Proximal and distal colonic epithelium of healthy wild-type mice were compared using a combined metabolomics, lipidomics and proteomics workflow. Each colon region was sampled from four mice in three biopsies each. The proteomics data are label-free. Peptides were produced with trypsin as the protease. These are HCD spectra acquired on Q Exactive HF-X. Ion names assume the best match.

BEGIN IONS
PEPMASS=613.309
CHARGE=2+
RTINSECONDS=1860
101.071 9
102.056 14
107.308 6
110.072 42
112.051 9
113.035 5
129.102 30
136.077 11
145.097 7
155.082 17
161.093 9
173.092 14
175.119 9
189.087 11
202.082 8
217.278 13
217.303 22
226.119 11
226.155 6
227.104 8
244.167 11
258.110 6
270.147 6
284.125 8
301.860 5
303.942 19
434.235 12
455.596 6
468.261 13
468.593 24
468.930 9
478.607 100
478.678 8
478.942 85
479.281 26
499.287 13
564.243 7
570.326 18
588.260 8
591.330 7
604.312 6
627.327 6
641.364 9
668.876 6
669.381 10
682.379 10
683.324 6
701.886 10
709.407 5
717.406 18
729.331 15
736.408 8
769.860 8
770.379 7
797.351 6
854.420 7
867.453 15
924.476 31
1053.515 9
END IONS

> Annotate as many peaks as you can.
y2 +PK (244.167); y5 +GPT (499.287); y6 +A (570.326); y7 +A (641.364); y9 +PE (867.453); y9++ (434.235); y10 +G (924.476); y11 +E (1053.515); b2 +AT (173.092); y1-H2O (129.102); y2-H2O (226.155); b2-H2O (155.082); b3-H2O (284.125); a2 (145.097); precursor-H2O++ (604.312); internal AGP (226.119); immonium E (102.056)

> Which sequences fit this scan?
ATEGPEAAGPTPK [99%]

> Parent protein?
EH domain binding protein 1-like 1 (Ehbp1l1, E9QP49), residues 430 to 442.

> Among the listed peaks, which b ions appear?
b2.

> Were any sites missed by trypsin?
It has none.